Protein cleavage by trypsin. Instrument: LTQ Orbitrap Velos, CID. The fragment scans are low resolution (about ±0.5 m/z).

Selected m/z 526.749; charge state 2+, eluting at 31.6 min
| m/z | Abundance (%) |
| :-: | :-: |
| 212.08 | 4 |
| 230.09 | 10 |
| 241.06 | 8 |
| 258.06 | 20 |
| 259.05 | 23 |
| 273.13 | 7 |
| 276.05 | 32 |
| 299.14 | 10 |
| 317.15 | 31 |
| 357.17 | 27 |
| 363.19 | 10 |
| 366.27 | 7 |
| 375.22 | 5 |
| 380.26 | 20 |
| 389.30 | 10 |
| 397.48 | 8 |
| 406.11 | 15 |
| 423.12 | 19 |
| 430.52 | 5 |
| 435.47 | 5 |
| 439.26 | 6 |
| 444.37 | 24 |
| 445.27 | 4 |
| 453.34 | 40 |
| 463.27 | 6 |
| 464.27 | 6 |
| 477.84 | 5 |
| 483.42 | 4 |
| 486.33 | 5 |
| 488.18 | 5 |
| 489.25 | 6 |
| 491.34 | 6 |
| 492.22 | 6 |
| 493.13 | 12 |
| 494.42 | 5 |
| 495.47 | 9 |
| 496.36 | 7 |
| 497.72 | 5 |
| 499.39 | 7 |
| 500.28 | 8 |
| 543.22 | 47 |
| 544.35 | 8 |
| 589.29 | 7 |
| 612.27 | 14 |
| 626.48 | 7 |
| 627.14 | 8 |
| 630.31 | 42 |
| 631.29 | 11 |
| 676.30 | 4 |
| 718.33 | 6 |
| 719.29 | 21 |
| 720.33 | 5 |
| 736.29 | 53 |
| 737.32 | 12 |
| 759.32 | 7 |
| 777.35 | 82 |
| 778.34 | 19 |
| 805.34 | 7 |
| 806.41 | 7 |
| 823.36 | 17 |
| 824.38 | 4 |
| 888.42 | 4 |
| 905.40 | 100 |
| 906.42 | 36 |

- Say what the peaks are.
  y2 276.05
y3 423.12
y6 736.29
y7 823.36
b2 230.09
b3 317.15
b5 543.22
b6 630.31
b7 777.35
b7^2 389.30
b8 905.40
b8^2 453.34
y2-H2O 258.06
y2-NH3 259.05
y3-NH3 406.11
y4-H2O 492.22
y4-NH3 493.13
y6-H2O 718.33
y6-NH3 719.29
y7-H2O 805.34
b2-H2O 212.08
b3-H2O 299.14
b6-H2O 612.27
b7-H2O 759.32
b8-NH3 888.42
b5+i 544.35
b6+i 631.29
y6-NH3+i 720.33
y6+i 737.32
b7+i 778.34
y7+i 824.38
b8+i 906.42

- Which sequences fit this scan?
  KTSPESFQE 99%

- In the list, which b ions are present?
  b2, b3, b5, b6, b7 and b8.

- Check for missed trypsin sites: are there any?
  missed=1; after K1.

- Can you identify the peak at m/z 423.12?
  m/z 423.12: y3, the last 3 residues (FQE), charge 1+.